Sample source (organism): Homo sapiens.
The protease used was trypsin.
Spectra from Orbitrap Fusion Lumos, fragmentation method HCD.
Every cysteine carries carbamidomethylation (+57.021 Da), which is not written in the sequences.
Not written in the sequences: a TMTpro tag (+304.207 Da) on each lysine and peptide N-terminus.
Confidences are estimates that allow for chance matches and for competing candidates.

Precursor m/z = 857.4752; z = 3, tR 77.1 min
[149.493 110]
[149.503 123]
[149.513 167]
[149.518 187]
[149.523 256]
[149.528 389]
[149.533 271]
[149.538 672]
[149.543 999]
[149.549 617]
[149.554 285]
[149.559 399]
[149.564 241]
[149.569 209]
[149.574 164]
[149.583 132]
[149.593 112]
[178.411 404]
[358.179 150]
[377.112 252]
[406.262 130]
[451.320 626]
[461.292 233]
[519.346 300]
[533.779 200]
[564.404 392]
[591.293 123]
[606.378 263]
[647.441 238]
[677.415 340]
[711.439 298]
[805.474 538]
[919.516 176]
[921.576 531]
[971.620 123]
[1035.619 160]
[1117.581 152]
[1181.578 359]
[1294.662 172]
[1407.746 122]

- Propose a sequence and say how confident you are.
  TISAQNM[Oxidation]DILQNPLM[Oxidation]IK
Conf.: 99%

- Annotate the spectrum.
  358.179: internal-PLM[Oxidation]; 377.112: internal-NM[Oxidation]D; 406.262: b1; 451.320: y1; 461.292: y5++; 519.346: b2; 564.404: y2; 606.378: b3; 647.441: y3-CH4SO; 677.415: b4; 711.439: y3; 805.474: b5; 919.516: b6; 921.576: y5; 971.620: y6-CH4SO; 1035.619: y6; 1117.581: b8-CH4SO; 1181.578: b8; 1294.662: b9; 1407.746: b10

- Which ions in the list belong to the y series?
  y1, y2, y3, y5 and y6.

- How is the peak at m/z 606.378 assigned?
  The peak at m/z 606.378 is the ion b3, which here means the first 3 residues (TIS), charge 1+.

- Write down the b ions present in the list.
  b1, b2, b3, b4, b5, b6, b8, b9 and b10.

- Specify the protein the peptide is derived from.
  Alpha-N-acetylgalactosaminidase (NAGA, P17050), residues 288 to 304.